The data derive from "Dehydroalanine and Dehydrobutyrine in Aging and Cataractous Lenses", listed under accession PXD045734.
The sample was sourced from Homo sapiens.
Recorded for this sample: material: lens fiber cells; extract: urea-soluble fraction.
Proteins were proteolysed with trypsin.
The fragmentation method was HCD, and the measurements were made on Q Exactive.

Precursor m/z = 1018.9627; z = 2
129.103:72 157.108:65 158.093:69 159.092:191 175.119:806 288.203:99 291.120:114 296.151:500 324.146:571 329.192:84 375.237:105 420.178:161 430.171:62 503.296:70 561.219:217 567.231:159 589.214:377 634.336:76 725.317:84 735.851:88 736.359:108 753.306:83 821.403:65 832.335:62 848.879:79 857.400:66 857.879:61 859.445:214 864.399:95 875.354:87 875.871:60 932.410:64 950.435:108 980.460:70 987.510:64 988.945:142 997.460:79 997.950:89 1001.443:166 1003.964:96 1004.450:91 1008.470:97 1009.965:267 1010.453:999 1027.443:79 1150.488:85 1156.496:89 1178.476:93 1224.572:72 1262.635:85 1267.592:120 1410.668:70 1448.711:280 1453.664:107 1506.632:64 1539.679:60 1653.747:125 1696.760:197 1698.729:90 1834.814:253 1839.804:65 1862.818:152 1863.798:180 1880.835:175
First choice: HWNEWGAFQPQMQSLR with a sodium ion in place of a proton (+21.982 Da) (unlocalised) (probable)
From protein: Beta-crystallin B1 (CRYBB1, P53674)
Species: Homo sapiens
Measured neutral mass: 2035.911 Da
Marked peaks: 175.119 [y1], 288.203 [y2], 375.237 [y3], 503.296 [y4], 634.336 [y5], 859.445 [y7], 987.510 [y8], 1262.635 [y11], 1448.711 [y12], 857.400 [y14 2+], 950.435 [y15 2+], 324.146 [b2], 589.214 [b4], 1178.476 [b9], 875.354 [b14 2+], 1862.818 [b15], 157.108 [y1-H2O], 158.093 [y1-NH3], 1696.760 [y14-NH3], 848.879 [y14-NH3 2+], 420.178 [b3-H2O], 296.151 [a2], 561.219 [a4], 1150.488 [a9], 1834.814 [a15], 1009.965 [parent-H2O 2+], 1010.453 [parent-NH3 2+], 159.092 [Imm-W]